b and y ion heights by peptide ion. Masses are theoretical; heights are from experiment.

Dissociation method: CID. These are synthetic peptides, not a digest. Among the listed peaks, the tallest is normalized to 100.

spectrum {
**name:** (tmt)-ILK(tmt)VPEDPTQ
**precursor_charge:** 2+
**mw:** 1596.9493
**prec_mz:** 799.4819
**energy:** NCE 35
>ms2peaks
343.254 2 b1+, 345.177 2 y3+, 456.338 5 b2+,
569.884 6 b6++, 627.397 100 b7++, 686.299 5 y6+,
726.447 4 b9++, 785.368 2 y7+, 813.596 4 b3+,
912.665 9 b4+, 1142.625 1 y8+, 1253.787 4 b7+,
1255.710 2 y9+
}

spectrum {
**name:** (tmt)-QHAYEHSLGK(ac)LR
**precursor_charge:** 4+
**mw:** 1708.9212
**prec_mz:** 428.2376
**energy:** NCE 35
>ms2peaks
175.119 5 y1+, 239.154 2 y6+++, 248.147 78 b2++,
258.169 2 y4++, 283.666 29 b3++, 288.203 8 y2+,
314.711 8 y5++, 327.854 1 y8+++, 332.501 27 b6+++,
358.229 30 b1+, 361.512 58 b7+++, 365.198 6 b4++,
382.208 2 y9+++, 399.207 12 b8+++, 405.888 4 y10+++,
418.214 14 b9+++, 451.574 2 y11+++, 458.309 8 y3+,
474.916 4 b10+++, 491.277 5 y8++, 495.288 24 b2+,
498.248 36 b6++, 512.610 2 b11+++, 515.330 100 y4+,
541.764 31 b7++, 566.325 4 b3+, 572.809 38 y9++,
598.307 2 b8++, 608.328 42 y10++, 626.817 6 b9++,
628.414 20 y5+, 711.870 2 b10++, 715.446 8 y6+,
729.388 3 b4+, 858.431 7 b5+
}

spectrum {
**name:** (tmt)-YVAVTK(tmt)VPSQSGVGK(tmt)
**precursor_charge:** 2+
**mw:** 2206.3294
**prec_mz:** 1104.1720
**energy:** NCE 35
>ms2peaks
376.276 14 y1+, 393.234 5 b1+, 433.297 12 y2+,
492.302 11 b2+, 532.366 2 y3+, 563.339 15 b3+,
589.387 4 y4+, 658.921 2 b8++, 662.407 9 b4+,
676.419 10 y5+, 722.948 4 y10++, 763.455 7 b5+,
766.466 2 b10++, 773.472 8 y11++, 804.478 5 y6+,
809.982 3 b11++, 823.006 5 y12++, 838.493 8 b12++,
858.525 14 y13++, 888.027 5 b13++, 891.510 5 y7+,
908.059 8 y14++, 916.538 3 b14++, 988.562 100 y8+,
1087.631 23 y9+, 1120.713 27 b6+, 1219.781 76 b7+,
1403.866 2 b9+, 1444.889 11 y10+, 1531.925 6 b10+,
1545.937 16 y11+, 1618.957 5 b11+, 1645.005 7 y12+,
1675.978 3 b12+, 1716.042 11 y13+, 1775.047 6 b13+,
1815.110 7 y14+, 1832.068 8 b14+
}